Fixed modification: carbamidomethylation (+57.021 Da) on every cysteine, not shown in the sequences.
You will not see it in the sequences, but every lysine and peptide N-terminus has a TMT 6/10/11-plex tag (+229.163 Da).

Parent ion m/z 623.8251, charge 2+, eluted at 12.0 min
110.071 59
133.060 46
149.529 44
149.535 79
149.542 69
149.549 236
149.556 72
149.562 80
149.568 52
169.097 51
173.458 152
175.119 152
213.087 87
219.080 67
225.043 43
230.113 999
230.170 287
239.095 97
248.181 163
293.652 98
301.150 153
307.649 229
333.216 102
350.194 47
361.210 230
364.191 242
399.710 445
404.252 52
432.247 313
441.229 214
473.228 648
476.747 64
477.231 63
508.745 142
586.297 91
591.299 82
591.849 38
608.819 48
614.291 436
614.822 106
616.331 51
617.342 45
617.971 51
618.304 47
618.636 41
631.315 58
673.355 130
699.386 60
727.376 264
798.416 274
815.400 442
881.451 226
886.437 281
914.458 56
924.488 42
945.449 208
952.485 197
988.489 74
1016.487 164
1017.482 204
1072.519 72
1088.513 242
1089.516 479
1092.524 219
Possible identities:
* MAPSGPGSSAR, almost certain, 99%
PTMs: only the fixed ones
Calculated monoisotopic mass: 1245.6339 Da
Explained intensity: 28%
Bond coverage: 6 of 10
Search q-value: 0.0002
Protein match: Palmitoyltransferase ZDHHC2 (ZDHHC2, Q9UIJ5)
Position in protein: 1-11
Organism: Homo sapiens
Order taken from the database: P3-S4, P6-S8, S9-A10
Annotated peaks:
175.119	y1
631.315	y7
815.400	y9
886.437	y10
361.210	b1
432.247	b2
616.331	b4
673.355	b5
914.458	b8
1072.519	b10
614.291	y7-NH3
307.649	y7-NH3 2+
333.216	a1
404.252	a2
614.822	precursor-H2O 2+
230.170	tag ion

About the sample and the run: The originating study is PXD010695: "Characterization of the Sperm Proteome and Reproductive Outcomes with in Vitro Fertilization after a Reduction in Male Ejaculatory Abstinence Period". The biological source of the sample is Homo sapiens. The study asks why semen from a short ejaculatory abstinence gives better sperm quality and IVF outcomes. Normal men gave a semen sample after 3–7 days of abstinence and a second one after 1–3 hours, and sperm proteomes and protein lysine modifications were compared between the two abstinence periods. Recorded for this sample: material: sperm from semen; clinical group: normal. The sample was digested using trypsin. Recorded with HCD fragmentation (instrument: Orbitrap Fusion).